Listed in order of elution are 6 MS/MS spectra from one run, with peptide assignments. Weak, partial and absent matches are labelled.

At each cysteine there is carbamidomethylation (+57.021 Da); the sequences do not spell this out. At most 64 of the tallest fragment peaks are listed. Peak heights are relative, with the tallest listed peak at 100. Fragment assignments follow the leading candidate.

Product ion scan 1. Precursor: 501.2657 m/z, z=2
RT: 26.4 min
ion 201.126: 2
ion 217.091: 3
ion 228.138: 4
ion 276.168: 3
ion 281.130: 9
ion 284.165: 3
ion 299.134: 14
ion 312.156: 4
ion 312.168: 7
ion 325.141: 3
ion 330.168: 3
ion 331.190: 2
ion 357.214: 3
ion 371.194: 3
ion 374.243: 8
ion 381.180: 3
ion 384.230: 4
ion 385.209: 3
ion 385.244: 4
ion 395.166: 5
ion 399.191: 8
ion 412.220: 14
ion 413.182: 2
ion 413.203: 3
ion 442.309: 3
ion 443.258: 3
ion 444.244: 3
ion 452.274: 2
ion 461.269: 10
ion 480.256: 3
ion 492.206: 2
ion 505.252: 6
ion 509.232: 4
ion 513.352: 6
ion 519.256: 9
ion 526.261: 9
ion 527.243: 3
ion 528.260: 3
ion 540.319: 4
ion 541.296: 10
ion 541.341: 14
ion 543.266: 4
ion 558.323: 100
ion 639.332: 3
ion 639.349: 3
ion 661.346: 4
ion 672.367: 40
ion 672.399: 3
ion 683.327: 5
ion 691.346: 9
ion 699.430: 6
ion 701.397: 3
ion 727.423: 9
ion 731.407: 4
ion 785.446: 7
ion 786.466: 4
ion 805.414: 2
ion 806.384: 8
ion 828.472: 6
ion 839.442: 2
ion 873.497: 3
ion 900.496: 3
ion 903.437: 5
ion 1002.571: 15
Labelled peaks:
- y3 +NLK, 374.243
- y4 +S, 461.269
- y5 +P, 558.323
- y6 +N, 672.367
- y7 +L, 785.446
- y8 +D, 900.496
- b3 +TDL, 330.168
- y3-NH3, 357.214
- y4-H2O, 443.258
- y4-NH3, 444.244
- y5-H2O, 540.319
- y5-NH3, 541.296
- y7-H2O^2, 384.230
- b3-H2O, 312.156
- NPS internal, 299.134
- LNPS internal, 412.220
Peptide matches:
* TDLNPSNLK (confidence 0.99)
Elemental formula: C42H72N12O16 | Matched intensity: 50% | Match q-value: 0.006 | Order not fixed by the main ion series: N7-K9

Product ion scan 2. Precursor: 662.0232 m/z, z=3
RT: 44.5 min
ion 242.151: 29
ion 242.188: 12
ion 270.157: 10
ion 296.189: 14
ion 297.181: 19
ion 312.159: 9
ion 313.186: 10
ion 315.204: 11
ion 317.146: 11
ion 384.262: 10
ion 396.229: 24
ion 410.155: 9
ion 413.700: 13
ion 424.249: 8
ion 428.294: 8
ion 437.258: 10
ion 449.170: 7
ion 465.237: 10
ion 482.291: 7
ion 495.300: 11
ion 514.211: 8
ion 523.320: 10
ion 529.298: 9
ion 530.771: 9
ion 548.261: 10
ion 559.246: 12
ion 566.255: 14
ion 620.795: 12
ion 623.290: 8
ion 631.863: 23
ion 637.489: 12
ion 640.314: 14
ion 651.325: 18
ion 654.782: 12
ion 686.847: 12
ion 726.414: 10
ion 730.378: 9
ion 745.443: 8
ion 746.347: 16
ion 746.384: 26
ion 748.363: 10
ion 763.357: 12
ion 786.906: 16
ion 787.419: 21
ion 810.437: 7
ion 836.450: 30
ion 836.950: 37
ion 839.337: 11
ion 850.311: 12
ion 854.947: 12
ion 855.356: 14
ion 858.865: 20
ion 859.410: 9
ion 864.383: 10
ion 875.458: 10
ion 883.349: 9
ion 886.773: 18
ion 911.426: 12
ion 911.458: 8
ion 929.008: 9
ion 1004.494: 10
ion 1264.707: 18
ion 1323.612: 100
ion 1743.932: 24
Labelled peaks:
- y6, 746.347
- y9^2 +GKE, 530.771
- y12^2 +GLA, 651.325
- y13^2 +A, 686.847
- y15^2 +TV, 786.906
- y16^2 +V, 836.450
- b3 +AGI, 242.151
- b4 +A, 313.186
- b6-H2O, 495.300
- y16^2 13C, 836.950
Peptide matches:
* AGIAVTVAGLAGKEPVQCSR (confidence 0.90)
Elemental formula: C84H146N26O27S | Matched intensity: 20% | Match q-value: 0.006 | Order not fixed by the main ion series: A1-I3, T6-V7, G9-A11, G12-E14, P15-R20

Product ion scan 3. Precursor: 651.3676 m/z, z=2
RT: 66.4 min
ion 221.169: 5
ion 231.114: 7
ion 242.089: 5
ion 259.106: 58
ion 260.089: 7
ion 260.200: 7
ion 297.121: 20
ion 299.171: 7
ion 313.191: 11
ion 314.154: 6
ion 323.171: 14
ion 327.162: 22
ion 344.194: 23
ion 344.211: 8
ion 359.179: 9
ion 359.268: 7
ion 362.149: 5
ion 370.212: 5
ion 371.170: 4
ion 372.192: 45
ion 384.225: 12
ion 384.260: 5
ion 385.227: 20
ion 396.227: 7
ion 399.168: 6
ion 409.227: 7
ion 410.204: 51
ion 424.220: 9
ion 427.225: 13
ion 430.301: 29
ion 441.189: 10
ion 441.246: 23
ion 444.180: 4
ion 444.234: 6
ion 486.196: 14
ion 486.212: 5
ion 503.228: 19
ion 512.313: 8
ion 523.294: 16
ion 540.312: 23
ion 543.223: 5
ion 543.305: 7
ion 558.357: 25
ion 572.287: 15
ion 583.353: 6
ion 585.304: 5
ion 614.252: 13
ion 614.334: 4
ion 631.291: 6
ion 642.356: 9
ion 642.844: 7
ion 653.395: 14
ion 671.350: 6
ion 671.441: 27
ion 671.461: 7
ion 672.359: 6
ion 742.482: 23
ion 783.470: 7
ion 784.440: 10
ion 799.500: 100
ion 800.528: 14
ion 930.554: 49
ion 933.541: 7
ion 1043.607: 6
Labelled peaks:
- y2 +LK, 260.200
- y3 +V, 359.268
- y4 +A, 430.301
- y5 +Q, 558.357
- y6 +L, 671.441
- y7 +A, 742.482
- y8 +G, 799.500
- y9 +M, 930.554
- y10 +L, 1043.607
- b3 +SGN, 259.106
- b4 +L, 372.192
- b5 +M, 503.228
- b7 +GA, 631.291
- b5-NH3, 486.196
- b6-NH3, 543.223
- b7-NH3, 614.252
- a4, 344.194
- p-H2O^2, 642.356
- p-NH3^2, 642.844
- QAV internal, 299.171
- GALQ internal, 370.212
- ALQA internal, 384.225
Peptide matches:
* SGNLMGALQAVLK (confidence 0.99)
Elemental formula: C56H100N16O17S | Matched intensity: 53% | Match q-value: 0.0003 | Order not fixed by the main ion series: S1-N3, L12-K13

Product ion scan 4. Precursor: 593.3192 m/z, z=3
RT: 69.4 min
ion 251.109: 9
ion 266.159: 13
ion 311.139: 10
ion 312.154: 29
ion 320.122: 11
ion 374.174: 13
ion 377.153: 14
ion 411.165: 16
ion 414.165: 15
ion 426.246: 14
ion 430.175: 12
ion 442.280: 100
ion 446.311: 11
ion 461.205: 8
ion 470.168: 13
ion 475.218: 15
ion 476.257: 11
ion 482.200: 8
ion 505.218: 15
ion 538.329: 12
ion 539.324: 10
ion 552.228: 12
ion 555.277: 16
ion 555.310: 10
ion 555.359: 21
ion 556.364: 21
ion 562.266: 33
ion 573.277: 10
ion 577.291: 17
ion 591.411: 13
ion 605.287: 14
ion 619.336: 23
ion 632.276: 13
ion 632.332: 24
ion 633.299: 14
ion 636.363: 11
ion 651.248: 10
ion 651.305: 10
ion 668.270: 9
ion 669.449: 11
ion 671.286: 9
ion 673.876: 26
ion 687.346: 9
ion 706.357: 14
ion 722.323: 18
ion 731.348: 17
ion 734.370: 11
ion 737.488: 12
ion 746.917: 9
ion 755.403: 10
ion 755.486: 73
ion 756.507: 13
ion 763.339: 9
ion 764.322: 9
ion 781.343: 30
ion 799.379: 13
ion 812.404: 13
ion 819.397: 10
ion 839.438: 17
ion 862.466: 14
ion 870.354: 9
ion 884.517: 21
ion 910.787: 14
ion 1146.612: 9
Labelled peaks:
- y4, 442.280
- y5 +L, 555.359
- y7 +SL, 755.486
- y8 +E, 884.517
- b7, 781.343
- y5-NH3, 538.329
- b4-NH3, 475.218
- b6-NH3, 633.299
- b7-H2O, 763.339
- b7-NH3, 764.322
- MLE internal, 374.174
- MLES internal, 461.205
Peptide matches:
* IQYSSAMLESLLPGIR (confidence 0.90)
Elemental formula: C79H132N20O24S | Matched intensity: 31% | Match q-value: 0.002 | Order not fixed by the main ion series: I1-M7, S10-L11, P13-R16

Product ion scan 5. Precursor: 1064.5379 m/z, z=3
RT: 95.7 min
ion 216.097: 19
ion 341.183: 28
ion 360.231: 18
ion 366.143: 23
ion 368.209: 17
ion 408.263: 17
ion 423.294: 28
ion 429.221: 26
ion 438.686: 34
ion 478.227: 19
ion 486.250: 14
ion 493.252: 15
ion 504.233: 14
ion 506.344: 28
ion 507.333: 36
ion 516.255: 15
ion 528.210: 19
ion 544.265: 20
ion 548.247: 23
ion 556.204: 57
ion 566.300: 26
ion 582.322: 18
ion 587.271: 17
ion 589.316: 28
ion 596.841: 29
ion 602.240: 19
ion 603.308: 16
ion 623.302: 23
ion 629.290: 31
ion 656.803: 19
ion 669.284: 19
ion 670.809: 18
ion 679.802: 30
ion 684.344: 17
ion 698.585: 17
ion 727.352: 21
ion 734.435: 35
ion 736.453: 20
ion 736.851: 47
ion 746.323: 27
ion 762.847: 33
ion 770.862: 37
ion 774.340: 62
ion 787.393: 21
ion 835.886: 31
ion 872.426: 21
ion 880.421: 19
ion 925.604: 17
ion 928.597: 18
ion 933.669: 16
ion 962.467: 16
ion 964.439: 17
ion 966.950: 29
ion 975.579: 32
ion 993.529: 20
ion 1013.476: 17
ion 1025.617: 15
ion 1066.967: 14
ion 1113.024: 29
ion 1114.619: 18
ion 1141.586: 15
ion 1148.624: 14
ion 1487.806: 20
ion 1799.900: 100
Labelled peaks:
- y6, 734.435
- y10, 1148.624
- b7, 774.340
- b17, 1799.900
- y10-NH3^2, 566.300
- y13-H2O, 1487.806
- b5-H2O, 556.204
- b6-H2O, 669.284
- FVL internal, 360.231
Peptide matches:
* EPTMDISPETVGTLSQIMLSQAQEVFVLK (confidence 0.60)

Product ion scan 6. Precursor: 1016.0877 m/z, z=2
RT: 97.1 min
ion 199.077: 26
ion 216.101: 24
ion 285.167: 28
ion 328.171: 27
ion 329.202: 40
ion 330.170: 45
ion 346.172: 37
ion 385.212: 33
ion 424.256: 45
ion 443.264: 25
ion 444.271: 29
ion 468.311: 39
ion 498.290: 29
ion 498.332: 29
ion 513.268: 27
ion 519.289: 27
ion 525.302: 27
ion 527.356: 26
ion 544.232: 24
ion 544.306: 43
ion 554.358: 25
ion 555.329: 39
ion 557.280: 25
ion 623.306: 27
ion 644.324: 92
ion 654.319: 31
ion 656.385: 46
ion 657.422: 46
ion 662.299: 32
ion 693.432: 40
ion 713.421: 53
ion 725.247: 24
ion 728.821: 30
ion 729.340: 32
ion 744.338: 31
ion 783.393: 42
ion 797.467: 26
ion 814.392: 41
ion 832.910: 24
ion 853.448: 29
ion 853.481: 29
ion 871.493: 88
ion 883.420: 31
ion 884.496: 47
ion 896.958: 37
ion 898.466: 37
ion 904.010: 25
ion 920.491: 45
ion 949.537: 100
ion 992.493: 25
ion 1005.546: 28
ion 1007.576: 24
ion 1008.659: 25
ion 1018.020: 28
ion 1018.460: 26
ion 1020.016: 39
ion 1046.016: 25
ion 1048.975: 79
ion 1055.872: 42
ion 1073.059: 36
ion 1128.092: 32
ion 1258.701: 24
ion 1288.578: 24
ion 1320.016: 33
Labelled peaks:
- y6, 657.422
- y8 +EY, 949.537
- b6, 656.385
- b4-H2O, 424.256
- b8-NH3, 853.481
- p-NH3^2, 1007.576
Peptide matches:
* LLSQLTDVIVEYLLGQVK (confidence 0.60)

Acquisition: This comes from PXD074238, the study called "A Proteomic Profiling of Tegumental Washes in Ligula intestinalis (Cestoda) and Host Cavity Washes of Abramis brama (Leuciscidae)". The study characterises the host–parasite interface between Ligula intestinalis plerocercoids and their fish host, the common bream. Proteomes of tegumental washes from the parasite surface and of body cavity washes from infected and uninfected bream were compared, with each sample run in duplicate. Sample conditions: extract: PBS wash with protease inhibitors. Peptides were produced with trypsin as the protease. MS instrument: timsTOF Pro.